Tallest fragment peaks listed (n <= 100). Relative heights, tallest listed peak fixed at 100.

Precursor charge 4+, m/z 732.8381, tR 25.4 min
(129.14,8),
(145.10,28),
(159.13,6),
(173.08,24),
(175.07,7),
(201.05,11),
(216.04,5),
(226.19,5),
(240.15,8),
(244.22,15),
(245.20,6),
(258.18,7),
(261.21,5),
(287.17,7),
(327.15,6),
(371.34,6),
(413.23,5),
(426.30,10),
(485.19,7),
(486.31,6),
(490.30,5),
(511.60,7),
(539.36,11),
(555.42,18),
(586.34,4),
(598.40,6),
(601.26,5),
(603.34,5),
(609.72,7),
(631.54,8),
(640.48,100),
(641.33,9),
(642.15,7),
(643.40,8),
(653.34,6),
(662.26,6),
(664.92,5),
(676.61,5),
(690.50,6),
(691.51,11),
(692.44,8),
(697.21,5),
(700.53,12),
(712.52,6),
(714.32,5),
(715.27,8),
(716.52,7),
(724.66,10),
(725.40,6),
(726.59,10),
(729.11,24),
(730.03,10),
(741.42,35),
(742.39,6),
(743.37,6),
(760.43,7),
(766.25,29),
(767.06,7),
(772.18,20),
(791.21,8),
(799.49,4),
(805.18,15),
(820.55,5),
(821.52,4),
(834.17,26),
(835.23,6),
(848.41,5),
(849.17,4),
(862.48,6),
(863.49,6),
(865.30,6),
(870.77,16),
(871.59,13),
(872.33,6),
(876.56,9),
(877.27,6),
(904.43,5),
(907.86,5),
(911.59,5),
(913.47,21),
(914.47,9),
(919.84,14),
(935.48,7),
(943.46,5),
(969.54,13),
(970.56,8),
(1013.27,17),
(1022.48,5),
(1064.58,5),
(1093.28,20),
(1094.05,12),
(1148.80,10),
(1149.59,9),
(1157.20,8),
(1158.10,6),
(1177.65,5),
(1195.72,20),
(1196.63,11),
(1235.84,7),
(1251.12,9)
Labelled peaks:
ion	m/z
y1 +R	175.07
y7	872.33
y8 +P	969.54
y10 +PE	1195.72
y12^2+ +KK	726.59
y13^2+ +E	791.21
y17^2+	1013.27
y18^2+ +C(cam)	1093.28
y19^2+ +Q	1157.20
y20^3+ +V	805.18
y23^3+ +EQS	919.84
b2 +TA	173.08
b8	904.43
y6-H2O	725.40
y10-H2O	1177.65
a2	145.10
y22^3+ or a8	876.56
y8 isotope	970.56
y10 isotope	1196.63
Plausible peptides:
1. TAEQSVQC(cam)SLEDEKKPEPETNDTHR, firm
Mods: carbamidomethylation on C8
Formula: C118H190N36O49S
Precursor error: +1.0 ppm
Share of listed intensity explained: 23%
Cleavages seen: 11 of 24
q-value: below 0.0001
Species: Toxoplasma gondii
Order not fixed by the main ion series: T1-A2, E3-S5, S9-D12, P16-E17, E19-H24

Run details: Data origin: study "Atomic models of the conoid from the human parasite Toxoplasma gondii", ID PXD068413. The sample was sourced from Toxoplasma gondii. For digestion, trypsin was used. Acquisition was done on Orbitrap Eclipse. Expect fragment mass errors of up to 0.5 m/z.